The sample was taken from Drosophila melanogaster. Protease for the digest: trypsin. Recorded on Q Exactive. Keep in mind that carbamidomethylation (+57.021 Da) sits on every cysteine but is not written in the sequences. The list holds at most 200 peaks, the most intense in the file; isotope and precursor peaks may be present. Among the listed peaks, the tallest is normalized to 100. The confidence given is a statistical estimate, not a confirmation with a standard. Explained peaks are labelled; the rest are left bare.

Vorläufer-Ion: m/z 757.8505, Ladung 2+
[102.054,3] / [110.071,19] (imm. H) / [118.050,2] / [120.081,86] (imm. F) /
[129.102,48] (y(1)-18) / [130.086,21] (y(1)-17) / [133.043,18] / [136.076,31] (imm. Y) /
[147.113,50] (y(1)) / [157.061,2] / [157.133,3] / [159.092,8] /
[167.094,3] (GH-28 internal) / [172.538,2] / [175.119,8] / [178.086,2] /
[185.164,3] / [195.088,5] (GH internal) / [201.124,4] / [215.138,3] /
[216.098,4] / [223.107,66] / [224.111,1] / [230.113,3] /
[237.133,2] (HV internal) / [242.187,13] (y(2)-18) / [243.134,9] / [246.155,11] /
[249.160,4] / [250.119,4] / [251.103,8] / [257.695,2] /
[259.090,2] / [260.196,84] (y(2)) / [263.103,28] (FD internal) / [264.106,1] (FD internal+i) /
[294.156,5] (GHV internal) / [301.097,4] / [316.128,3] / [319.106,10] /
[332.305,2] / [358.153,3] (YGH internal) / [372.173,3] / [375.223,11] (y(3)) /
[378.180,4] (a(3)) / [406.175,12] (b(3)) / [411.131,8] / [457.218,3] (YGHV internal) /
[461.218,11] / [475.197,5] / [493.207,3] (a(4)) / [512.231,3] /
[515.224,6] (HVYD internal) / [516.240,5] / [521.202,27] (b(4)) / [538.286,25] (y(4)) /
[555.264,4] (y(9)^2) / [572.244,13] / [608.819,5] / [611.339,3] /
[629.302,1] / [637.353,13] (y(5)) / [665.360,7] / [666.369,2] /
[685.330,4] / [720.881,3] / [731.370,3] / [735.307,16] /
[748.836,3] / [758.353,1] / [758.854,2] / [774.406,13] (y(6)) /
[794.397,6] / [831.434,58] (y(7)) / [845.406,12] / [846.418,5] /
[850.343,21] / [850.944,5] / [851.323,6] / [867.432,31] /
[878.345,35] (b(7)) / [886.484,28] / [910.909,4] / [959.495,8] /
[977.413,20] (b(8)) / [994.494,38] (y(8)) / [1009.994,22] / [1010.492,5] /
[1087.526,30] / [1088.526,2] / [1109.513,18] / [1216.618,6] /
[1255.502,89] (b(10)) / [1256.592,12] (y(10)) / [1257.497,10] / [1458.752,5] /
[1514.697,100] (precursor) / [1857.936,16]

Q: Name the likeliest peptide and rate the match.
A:
#1 [-17.0265]-QFFDYGHVYDLK - 99%

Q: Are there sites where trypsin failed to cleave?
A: None.